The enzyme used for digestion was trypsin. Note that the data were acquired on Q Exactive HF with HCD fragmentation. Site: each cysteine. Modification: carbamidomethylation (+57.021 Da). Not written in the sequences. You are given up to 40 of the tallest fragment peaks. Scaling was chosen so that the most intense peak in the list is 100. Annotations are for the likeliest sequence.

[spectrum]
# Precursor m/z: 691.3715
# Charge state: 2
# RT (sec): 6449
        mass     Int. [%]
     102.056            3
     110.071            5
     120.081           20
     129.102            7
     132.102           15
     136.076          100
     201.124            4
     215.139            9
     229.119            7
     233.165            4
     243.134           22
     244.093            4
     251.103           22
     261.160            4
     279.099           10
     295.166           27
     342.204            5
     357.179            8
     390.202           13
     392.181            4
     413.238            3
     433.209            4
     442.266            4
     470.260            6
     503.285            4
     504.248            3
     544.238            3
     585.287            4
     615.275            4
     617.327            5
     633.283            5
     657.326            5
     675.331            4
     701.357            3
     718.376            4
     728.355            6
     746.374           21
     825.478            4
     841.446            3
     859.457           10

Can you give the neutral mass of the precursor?
A neutral mass of 1380.728 Da follows from (m/z − 1.00728) × 2.

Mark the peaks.
mz,ion
102.056,Imm-E
120.081,Imm-F
132.102,y1
136.076,Imm-Y
201.124,internal LD-CO
215.139,a2
229.119,internal LD
233.165,internal FL-CO
243.134,b2
244.093,internal GDA
251.103,internal DY-CO
261.160,internal FL
279.099,internal DY
295.166,y2
342.204,internal ILD
357.179,internal LGDA
390.202,b3
392.181,y3-H2O
413.238,internal DAIL
433.209,internal FLGD
503.285,b4
657.326,b6-H2O
675.331,b6
718.376,a7
728.355,b7-H2O
746.374,b7
841.446,b8-H2O
859.457,b8

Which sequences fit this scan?
LEFLGDAILDYL (prob. 0.99)

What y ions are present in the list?
y1 and y2.